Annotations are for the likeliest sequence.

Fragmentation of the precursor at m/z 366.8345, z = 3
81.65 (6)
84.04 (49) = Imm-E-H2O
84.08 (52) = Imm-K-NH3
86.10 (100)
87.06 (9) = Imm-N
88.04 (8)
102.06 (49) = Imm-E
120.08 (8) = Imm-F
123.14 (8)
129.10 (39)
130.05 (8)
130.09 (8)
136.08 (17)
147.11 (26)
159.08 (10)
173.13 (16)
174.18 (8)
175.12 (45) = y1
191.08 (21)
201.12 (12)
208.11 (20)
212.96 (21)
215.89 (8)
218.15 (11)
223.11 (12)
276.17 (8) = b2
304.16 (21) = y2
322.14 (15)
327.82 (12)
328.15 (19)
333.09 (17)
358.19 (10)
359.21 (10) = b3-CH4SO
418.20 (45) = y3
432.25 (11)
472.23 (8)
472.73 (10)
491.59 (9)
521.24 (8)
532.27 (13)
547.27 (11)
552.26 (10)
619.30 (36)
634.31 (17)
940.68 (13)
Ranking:
1. KFM(ox)EENER, very strong, 99%
Modified residues: oxidation on M3
Precursor error: +0.5 ppm
Explained intensity: 34%
Bond coverage: 4 of 7
Protein match: B-cell receptor-associated protein 29 (BCAP29, Q32KL9)

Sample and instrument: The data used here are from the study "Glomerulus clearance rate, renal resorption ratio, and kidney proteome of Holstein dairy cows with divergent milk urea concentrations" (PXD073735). Derived from Bos taurus. Sample conditions: strain: German Holstein; material: kidney cortex and medulla; medium: total mixed ration, 15% crude protein. The proteins had been digested by trypsin. Acquisition was done on Q Exactive HF.